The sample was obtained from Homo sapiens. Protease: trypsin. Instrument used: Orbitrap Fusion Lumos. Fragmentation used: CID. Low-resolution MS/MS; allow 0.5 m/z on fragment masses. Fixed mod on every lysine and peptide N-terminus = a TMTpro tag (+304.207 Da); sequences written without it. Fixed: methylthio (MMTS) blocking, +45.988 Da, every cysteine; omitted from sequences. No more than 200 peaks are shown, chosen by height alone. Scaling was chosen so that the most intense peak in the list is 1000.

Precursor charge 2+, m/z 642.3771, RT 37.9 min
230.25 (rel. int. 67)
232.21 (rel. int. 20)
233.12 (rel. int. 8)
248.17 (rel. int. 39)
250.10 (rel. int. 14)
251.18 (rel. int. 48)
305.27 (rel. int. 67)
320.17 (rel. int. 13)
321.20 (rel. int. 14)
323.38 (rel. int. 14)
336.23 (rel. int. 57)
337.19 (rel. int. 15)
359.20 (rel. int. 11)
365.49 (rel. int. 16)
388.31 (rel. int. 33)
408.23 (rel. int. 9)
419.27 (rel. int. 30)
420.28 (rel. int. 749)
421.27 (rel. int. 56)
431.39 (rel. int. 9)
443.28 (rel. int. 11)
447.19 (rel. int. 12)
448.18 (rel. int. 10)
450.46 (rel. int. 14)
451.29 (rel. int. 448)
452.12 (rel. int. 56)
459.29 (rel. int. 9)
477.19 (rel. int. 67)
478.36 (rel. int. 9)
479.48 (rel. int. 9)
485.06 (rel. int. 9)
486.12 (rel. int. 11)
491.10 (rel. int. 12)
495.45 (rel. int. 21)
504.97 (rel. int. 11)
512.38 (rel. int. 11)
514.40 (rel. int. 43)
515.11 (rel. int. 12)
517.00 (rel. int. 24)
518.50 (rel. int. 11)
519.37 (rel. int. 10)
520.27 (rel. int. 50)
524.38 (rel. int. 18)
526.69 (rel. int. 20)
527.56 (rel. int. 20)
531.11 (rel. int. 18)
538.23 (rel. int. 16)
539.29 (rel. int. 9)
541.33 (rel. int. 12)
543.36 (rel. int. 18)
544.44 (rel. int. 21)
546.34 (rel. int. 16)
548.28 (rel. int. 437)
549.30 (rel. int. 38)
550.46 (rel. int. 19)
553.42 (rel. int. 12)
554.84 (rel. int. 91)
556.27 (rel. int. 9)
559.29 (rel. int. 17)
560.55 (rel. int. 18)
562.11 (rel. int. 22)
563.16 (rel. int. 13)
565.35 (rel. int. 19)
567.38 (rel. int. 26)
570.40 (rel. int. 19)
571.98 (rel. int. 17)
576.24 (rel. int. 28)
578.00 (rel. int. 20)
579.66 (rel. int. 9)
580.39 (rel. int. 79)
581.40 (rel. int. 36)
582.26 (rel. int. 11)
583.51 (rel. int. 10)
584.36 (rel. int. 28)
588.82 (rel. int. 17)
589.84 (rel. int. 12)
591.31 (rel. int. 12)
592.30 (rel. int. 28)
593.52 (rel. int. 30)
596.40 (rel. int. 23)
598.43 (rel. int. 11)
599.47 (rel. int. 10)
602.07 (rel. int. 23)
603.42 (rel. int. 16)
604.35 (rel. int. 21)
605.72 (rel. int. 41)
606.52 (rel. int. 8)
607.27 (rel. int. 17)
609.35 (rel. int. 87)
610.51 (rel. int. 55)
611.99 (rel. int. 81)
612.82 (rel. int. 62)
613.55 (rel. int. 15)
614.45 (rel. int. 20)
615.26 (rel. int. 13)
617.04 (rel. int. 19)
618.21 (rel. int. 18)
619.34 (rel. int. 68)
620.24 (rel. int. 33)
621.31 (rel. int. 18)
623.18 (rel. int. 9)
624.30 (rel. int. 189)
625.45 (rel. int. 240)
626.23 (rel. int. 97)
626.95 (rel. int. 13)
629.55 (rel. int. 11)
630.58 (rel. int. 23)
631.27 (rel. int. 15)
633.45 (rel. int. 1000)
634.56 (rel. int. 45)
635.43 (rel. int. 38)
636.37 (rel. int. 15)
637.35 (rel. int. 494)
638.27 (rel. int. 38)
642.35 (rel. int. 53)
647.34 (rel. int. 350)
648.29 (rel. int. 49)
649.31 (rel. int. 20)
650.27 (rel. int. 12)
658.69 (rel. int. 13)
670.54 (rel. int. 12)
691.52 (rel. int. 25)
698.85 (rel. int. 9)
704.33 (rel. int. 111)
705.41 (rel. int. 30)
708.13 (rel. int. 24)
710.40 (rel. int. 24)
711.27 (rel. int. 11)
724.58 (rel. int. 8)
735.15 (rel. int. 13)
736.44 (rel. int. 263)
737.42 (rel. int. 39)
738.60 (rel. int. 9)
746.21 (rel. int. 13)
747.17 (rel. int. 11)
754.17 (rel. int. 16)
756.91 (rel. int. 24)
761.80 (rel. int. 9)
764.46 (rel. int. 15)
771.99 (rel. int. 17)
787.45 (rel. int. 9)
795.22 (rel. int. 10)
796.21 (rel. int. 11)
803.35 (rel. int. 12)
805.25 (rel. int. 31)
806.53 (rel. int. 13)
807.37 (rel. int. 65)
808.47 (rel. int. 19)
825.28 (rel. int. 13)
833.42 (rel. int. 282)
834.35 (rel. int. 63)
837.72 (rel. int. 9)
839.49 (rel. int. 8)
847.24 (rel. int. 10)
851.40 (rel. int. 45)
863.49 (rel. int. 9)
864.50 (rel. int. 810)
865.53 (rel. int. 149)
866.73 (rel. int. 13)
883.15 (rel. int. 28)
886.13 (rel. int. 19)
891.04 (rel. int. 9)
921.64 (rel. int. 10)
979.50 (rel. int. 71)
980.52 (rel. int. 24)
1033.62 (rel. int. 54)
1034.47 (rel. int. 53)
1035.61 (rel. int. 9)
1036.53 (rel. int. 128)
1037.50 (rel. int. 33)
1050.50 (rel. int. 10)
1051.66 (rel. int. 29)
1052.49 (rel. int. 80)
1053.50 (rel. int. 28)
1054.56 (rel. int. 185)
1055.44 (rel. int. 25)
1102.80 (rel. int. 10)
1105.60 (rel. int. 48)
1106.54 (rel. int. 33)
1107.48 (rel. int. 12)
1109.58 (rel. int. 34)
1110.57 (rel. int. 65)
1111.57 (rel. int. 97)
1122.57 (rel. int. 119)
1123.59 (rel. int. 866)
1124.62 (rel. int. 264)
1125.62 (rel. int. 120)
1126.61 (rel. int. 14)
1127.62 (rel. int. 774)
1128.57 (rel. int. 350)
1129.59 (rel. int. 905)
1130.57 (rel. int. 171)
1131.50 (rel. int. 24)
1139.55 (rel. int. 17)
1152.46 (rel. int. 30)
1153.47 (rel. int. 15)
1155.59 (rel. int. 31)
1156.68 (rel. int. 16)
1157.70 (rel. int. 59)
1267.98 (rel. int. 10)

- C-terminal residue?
  K, that is, lysine.

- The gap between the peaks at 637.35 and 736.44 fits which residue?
  Difference 99.09, in line with valine (V) (residue mass 99.07).

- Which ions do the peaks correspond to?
  451.29 y1 +K; 580.39 y2 +E; 637.35 y3 +G; 736.44 y4 +V; 807.37 y5 +A; 864.50 y6 +G; 420.28 b1 +D; 477.19 b2 +G; 548.28 b3 +A; 647.34 b4 +V; 704.33 b5 +G; 833.42 b6 +E; 520.27 a3; 633.45 prec-H2O^2; 421.27 b1 iso1; 452.12 y1 iso1; 478.36 b2 iso1; 549.30 b3 iso1; 581.40 y2 iso1; 638.27 y3 iso1; 648.29 b4 iso1; 705.41 b5 iso1; 737.42 y4 iso1; 808.47 y5 iso1; 834.35 b6 iso1; 865.53 y6 iso1

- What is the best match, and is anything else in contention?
  DGAVGEK
Match confidence: 99%
Could also be: nothing close

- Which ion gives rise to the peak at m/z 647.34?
  That peak, m/z 647.34, is b4: the first 4 residues (DGAV), charge 1+.

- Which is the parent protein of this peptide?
  Synemin (SYNM, O15061), residues 880 to 886.

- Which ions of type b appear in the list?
  b1, b2, b3, b4, b5 and b6.

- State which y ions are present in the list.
  y1, y2, y3, y4, y5 and y6.